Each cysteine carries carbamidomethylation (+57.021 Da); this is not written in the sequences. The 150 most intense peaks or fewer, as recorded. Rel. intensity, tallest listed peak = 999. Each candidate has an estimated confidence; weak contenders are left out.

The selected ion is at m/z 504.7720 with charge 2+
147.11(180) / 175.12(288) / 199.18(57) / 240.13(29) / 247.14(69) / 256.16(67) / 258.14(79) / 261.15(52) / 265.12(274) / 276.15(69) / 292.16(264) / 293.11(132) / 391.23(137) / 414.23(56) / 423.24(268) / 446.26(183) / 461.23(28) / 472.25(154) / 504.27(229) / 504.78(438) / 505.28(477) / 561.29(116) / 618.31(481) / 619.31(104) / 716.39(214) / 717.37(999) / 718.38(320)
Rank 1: YKVGDGIEK (prob. 0.99)
PTMs: none
Elemental formula: C45H73N11O15
Precursor error: +0.7 ppm
Intensity explained: 56%
Bonds covered: 7 of 8
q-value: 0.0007
Observed mass: 1007.529 Da
Order not fixed by the main ion series: G6-I7
Fragment assignments: {"147.11": "y1", "276.15": "y2", "446.26": "y4", "561.29": "y5", "618.31": "y6", "717.37": "y7", "423.24": "y8²⁺", "292.16": "b2", "391.23": "b3", "258.14": "y2-H2O", "414.23": "y8-H2O²⁺", "619.31": "y6 iso1", "718.38": "y7 iso1"}

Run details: The digest was prepared with trypsin. Measurements were performed with Q Exactive as the instrument.